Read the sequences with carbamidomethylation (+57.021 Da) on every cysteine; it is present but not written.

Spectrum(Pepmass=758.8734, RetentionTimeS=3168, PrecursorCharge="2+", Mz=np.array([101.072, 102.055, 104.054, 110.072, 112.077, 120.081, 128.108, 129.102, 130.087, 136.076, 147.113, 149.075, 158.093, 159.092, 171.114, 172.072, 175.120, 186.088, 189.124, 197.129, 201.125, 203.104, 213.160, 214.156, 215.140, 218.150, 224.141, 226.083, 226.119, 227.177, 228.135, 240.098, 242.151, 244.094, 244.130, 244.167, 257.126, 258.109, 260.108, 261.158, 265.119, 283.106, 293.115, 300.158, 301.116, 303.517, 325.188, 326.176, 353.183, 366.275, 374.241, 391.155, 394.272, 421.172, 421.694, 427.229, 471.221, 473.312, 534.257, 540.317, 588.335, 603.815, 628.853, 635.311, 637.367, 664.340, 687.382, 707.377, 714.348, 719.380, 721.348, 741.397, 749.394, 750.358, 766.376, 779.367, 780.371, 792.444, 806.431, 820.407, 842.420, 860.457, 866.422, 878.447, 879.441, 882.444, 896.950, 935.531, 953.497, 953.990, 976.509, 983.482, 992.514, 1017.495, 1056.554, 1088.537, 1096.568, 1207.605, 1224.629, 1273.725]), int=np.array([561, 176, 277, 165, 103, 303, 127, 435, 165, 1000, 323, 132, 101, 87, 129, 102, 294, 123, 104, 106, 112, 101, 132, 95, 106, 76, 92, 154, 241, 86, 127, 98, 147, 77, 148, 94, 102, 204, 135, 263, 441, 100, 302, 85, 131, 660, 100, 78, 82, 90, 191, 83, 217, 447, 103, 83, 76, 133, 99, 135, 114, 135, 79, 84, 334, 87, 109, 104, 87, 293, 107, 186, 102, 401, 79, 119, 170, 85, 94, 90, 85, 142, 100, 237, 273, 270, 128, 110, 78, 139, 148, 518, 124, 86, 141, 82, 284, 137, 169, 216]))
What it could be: {"YEQLTYMDVLNK": "99%"}
Chemical formula: C68H105N15O22S
Calculated mass: 1515.7279 Da
Precursor mass error: +2.8 ppm
Source protein: Uridylate kinase (pyrH, A0A3D9KIR1)
Protein positions: 182-193
Neutral mass: 1515.732 Da
Order not shown by the fragments: Y1-E2
What each peak is: 101.07 [Q immonium] | 102.06 [E immonium] | 104.05 [M immonium] | 129.10 [y1-H2O] | 130.09 [y1-NH3] | 136.08 [Y immonium] | 147.11 [y1] | 244.13 [y2-NH3] | 261.16 [y2] | 265.12 [a2] | 293.12 [b2] | 374.24 [y3] | 421.17 [b3] | 473.31 [y4] | 534.26 [b4] | 588.34 [y5] | 603.82 [y10-H2O++] | 635.31 [b5] | 719.38 [y6] | 750.36 [prec-NH3++] | 780.37 [b6-H2O] | 882.44 [y7] | 983.48 [y8] | 1096.57 [y9] | 1207.61 [y10-NH3] | 1224.63 [y10]

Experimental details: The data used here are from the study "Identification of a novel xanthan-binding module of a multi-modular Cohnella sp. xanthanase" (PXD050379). Sample organism: Cohnella sp. A xanthan-degrading Cohnella sp. isolate from spoiled food thickener was grown on LB, glucose mineral medium or xanthan mineral medium. Culture supernatant secretomes (three biological replicates per medium) were compared by label-free proteomics to find xanthan-induced enzymes, leading to the xanthanase CspXan9 and its novel CBM66 xanthan-binding module. Recorded for this sample: strain: 56 VKM B-36720; genome: JAZDQE000000000; material: culture supernatant (secretome); extract: in-gel tryptic digest. The protease used was trypsin. Mass spectrometer: Q Exactive HF. Fragmentation method: HCD.